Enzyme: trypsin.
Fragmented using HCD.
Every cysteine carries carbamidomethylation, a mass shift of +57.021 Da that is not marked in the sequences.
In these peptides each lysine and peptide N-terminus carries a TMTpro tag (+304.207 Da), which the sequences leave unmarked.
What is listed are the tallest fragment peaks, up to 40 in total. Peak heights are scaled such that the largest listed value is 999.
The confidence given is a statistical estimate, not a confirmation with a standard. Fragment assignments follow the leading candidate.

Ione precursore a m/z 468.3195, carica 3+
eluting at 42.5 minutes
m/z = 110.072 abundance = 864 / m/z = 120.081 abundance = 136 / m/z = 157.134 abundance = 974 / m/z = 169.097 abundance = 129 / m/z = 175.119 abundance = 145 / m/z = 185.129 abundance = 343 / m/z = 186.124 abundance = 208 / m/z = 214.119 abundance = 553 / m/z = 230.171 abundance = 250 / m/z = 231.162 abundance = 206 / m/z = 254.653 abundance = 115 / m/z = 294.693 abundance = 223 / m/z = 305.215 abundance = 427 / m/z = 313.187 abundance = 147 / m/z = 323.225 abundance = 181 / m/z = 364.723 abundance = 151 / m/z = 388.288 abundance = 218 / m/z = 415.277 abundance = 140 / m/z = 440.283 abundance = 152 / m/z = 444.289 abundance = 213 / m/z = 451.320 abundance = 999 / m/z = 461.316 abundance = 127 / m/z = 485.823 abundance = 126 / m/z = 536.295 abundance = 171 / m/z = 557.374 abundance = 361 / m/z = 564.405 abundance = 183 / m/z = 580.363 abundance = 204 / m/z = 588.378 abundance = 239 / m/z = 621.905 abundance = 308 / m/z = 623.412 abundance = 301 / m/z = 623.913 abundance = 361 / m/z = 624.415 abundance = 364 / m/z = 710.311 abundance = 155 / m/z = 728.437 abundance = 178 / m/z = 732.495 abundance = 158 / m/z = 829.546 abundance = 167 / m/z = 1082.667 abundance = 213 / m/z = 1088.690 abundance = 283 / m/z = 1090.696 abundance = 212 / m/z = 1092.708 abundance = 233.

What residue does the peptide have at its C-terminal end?
Residue: lysine (K).

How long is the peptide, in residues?
7 residues in total.

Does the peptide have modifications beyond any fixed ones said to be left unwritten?
Modifications to report: none.

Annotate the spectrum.
451.320 y1
564.405 y2
732.495 y4
829.546 y5
415.277 y5^2
461.316 b1
231.162 b1^2
557.374 b2-17
305.215 tag ion

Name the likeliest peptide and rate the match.
RIPPAIK
Reliability: 99%

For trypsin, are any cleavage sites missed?
1 in total, after R1.